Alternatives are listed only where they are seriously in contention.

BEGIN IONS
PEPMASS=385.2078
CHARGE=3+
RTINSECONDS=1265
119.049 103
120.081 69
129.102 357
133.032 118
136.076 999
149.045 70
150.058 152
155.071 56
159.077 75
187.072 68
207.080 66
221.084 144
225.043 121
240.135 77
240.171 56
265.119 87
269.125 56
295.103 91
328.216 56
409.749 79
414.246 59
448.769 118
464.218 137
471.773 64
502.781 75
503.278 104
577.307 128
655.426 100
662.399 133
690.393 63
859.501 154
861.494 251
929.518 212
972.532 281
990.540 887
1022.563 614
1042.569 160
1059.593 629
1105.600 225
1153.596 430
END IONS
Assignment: YERKIKEGM (prob. 0.99)
Modified residues: none
Elemental formula: C50H84N14O15S
Calculated mass: 1152.5961 Da
Precursor mass error: +4.7 ppm
Matched intensity: 54%
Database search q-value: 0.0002
Protein: SAP30-binding protein (SAP30BP, Q9UHR5)
Protein positions: 139-147
Taxon: Homo sapiens
Neutral mass: 1152.602 Da
Peak annotations:
136.076 immonium Y
990.540 y8
1153.596 parent
972.532 y8-H2O
861.494 y7
929.518 b7-H2O
150.058 y1
464.218 y4
662.399 a5
577.307 b4
265.119 a2
409.749 b6++
159.077 internal-EG-CO
502.781 b8++
187.072 internal-EG
207.080 y2
690.393 b5
414.246 internal-ERK

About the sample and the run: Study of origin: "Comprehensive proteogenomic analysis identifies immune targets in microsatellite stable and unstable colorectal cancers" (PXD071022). Sample: Homo sapiens. Experimental condition: material: primary tumor tissue (large intestine); clinical group: colorectal adenocarcinoma; extract: HLA class I peptides (W6/32 immunoprecipitation). Prep note: protease digestion skipped. Analysis was carried out on Orbitrap Ascend.